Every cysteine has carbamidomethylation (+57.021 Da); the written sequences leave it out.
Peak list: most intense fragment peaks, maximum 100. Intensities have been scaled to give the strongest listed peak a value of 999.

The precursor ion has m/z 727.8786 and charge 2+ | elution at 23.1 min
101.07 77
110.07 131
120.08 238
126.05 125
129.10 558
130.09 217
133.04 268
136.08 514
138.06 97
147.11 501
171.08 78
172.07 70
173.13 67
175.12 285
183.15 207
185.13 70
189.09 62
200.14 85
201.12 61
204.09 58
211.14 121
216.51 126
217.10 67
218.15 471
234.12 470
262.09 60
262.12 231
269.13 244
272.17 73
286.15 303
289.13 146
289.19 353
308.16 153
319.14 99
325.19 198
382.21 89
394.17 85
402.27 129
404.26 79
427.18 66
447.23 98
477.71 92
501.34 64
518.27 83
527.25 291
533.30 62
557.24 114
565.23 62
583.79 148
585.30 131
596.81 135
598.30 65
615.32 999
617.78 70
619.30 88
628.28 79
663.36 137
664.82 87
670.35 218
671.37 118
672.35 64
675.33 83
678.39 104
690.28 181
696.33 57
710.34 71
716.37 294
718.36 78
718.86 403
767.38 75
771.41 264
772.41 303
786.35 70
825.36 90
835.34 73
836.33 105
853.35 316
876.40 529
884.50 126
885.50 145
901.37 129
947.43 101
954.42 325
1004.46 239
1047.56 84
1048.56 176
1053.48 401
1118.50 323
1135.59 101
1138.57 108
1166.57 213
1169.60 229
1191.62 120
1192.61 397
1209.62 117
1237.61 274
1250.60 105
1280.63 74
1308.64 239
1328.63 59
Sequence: ERPPSEEEVLAAK (prob. 0.99)
Modified residues: none; Theoretical neutral mass: 1453.7413 Da; Intensity explained: 35%; Bond coverage: 9 of 12; Neutral mass: 1453.743 Da
Peak identities: y1 147.11, y2 218.15, y3 289.19, y4 402.27, y5 501.34, y11 1169.60, y11++ 585.30, y12++ 663.36, b2 286.15, b6 696.33, b7 825.36, b8 954.42, b8++ 477.71, b9 1053.48, b9++ 527.25, b10 1166.57, b10++ 583.79, b11 1237.61, b11++ 619.30, b12 1308.64, y1-H2O 129.10, y1-NH3 130.09, y2-H2O 200.14, y2-NH3 201.12, b2-NH3 269.13, a10 1138.57, prec-H2O++ 718.86
Probable second peptide in the scan: CKDSAQYPLNGACTPASNAR (3+), giving y1 175.12, b2 289.13, y4 447.23, y5 518.27, y6 615.32, b6 690.28, y7 716.37, b7 853.35, y8 876.40, y9 947.43, y10 1004.46, y11 1118.50, y13 1328.63

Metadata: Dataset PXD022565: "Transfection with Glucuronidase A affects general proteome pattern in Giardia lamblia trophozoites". Species sampled: Giardia duodenalis assemblage B. The sample: strain: WBC6; material: trophozoites; genotype: wild type (untransfected); medium: modified TYI-S-33. Protein cleavage by trypsin. Note that the data were acquired on Q Exactive HF with HCD fragmentation.